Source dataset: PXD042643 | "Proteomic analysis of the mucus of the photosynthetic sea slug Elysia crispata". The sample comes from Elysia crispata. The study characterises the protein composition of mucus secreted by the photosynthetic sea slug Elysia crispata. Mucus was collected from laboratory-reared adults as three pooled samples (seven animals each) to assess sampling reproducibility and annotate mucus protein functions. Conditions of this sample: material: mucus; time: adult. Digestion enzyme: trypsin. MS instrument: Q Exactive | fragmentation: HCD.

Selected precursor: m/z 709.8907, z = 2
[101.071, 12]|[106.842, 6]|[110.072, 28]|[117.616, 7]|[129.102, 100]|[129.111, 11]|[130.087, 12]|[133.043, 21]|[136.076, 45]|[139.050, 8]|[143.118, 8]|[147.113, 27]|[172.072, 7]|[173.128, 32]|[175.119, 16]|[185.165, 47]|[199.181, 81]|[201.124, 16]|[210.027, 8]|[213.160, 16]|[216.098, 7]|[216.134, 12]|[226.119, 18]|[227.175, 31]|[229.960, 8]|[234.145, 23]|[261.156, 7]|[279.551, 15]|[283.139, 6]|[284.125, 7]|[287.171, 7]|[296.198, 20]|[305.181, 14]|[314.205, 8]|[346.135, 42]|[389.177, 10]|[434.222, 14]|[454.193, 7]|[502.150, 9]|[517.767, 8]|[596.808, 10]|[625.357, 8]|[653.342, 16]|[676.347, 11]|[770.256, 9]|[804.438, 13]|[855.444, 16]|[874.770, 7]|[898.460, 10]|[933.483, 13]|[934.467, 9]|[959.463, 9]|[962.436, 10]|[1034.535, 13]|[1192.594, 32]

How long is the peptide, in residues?
Residues: 13.

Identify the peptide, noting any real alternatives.
LLSATEKLEEASK
Assignment confidence: secure, 99%
Runners-up: n/a

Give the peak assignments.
{"y1": 147.11, "y2": 234.15, "y3": 305.18, "y4": 434.22, "y6": 676.35, "y7": 804.44, "y8": 933.48, "y9": 1034.54, "y9²⁺": 517.77, "y11": 1192.59, "y11²⁺": 596.81, "y12²⁺": 653.34, "b2": 227.18, "b3": 314.21, "y1-H2O": 129.10, "y1-NH3": 130.09, "y2-H2O": 216.13, "y3-H2O": 287.17, "b3-H2O": 296.20, "a2": 199.18}

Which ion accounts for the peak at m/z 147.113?
m/z 147.113 is y1: the last residue (K), charge 1+.

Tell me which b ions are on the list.
b2 and b3.

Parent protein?
Tropomyosin (RRG08_054684, A0AAE1B156), residues 76 to 88.

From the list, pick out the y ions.
y1, y2, y3, y4, y6, y7, y8, y9, y11 and y12.